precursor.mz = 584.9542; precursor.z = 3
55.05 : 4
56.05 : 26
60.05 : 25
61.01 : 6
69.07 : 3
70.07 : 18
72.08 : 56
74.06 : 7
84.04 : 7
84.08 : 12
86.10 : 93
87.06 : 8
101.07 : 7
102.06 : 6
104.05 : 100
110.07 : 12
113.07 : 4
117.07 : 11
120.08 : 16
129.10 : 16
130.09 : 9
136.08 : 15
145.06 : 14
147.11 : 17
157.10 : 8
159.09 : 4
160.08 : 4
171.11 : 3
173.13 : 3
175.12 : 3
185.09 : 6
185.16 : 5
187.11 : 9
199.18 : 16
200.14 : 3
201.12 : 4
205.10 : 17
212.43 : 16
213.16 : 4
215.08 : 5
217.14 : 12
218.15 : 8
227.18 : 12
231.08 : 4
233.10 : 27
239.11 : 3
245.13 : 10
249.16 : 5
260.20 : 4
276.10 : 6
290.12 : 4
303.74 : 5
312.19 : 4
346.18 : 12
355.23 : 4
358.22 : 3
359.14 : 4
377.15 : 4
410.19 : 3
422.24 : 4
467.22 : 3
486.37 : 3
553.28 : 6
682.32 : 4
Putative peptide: SGMTMIIVTHEMGFAK
Est. probability: 99%
Mods: none
Chemical formula: C76H125N19O22S3
Error: -0.1 ppm
Species: Fructobacillus tropaeoli
Measured neutral mass: 1751.841 Da
Order taken from the database: S1-G2, M5-T9, G13-F14
Peaks accounted for:
a1: 60.05
Imm-V: 72.08
y1++: 74.06
Imm-E-H2O: 84.04
Imm-K-NH3: 84.08
Imm-L/I: 86.10
Imm-E: 102.06
Imm-M: 104.05
Imm-H: 110.07
a2: 117.07
Imm-F: 120.08
y1-H2O: 129.10
y1-NH3: 130.09
b2: 145.06
y1: 147.11
int. IV-CO: 185.16
int. II-CO: 199.18
y2-H2O: 200.14
y2-NH3: 201.12
int. MT-CO: 205.10
int. IV: 213.16
int. MT-H2O: 215.08
int. MI-CO: 217.14
y2: 218.15
int. II: 227.18
int. MT: 233.10
int. TH: 239.11
int. MI: 245.13
b3: 276.10
int. GMT: 290.12
int. TMI: 346.18
int. MII: 358.22
b4-H2O: 359.14
b4: 377.15
y7++: 410.19
y4: 422.24
y5: 553.28
y6: 682.32

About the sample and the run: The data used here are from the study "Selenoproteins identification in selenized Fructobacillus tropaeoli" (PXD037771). The biological source of the sample is Fructobacillus tropaeoli. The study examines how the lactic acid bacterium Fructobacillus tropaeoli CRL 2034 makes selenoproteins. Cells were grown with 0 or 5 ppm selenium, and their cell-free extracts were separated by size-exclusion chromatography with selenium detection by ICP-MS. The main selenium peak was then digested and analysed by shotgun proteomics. Cell-free extract separated by SEC (Superdex 200) with ICP-MS detection of Se; main peak collected, reduced (DTT), alkylated (iodoacetamide), trypsin digested on filter; nanoLC C18 90 min gradient, Q Exactive HF MS/MS. Enzymatic digestion was performed using trypsin. For these measurements the instrument was Q Exactive HF and fragmentation was done by HCD.